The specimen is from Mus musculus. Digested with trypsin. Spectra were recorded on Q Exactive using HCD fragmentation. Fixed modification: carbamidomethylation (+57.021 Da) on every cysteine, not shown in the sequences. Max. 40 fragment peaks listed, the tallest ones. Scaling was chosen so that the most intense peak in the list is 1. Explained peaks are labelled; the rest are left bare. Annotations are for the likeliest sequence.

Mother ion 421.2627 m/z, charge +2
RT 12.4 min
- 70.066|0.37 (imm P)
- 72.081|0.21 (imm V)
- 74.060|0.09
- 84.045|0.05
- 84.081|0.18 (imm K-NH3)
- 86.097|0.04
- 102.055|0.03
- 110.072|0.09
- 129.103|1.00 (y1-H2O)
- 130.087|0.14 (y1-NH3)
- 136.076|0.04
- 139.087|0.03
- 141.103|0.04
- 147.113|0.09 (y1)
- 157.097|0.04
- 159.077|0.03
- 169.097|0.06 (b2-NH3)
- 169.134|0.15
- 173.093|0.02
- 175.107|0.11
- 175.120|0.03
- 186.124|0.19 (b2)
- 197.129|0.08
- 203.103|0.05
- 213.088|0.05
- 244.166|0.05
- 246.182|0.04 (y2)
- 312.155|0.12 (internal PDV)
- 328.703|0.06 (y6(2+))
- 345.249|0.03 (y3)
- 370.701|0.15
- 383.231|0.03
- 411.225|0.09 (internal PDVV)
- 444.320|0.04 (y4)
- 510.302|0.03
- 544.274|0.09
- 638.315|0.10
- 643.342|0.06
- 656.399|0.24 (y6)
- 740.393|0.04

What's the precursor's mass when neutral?
In daltons, 840.511, from (m/z − 1.00728) × 2.

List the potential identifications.
GKPDVVVK [0.99]

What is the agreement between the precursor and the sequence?
Theoretical m/z = 421.2607, thus error = +4.7 ppm.

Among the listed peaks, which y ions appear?
y1, y2, y3, y4 and y6.